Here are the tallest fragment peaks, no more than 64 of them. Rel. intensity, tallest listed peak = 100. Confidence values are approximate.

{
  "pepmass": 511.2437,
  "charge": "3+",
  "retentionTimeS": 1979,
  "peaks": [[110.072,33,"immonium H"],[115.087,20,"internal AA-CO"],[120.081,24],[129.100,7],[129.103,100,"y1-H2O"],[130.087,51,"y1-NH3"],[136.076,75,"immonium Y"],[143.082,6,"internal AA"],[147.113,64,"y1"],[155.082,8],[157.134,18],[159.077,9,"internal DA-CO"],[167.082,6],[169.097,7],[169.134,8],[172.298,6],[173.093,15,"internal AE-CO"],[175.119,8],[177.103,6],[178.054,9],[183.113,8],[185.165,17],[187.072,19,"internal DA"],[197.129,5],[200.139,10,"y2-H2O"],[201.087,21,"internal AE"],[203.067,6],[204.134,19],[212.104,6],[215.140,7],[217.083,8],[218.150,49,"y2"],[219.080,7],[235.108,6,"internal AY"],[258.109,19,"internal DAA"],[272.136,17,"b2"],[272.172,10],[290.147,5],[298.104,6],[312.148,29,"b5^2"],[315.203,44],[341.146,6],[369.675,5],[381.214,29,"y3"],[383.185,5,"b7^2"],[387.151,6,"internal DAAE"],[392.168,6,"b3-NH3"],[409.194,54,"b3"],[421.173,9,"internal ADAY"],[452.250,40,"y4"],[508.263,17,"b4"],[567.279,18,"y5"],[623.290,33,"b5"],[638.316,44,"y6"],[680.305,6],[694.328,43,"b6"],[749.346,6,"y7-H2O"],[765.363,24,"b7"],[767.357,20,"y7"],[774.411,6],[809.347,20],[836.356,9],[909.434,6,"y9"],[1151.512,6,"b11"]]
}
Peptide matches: {"DRHVDAAEADAYAK": "confident, 99%"}
Modified residues: none; Chemical formula: C64H98N20O24; Calculated monoisotopic mass: 1530.7063 Da; Matched intensity: 75%; Measured neutral mass: 1530.709 Da; Order not shown by the fragments: D1-R2

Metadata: Protease used: trypsin. Instrument for these spectra: Q Exactive.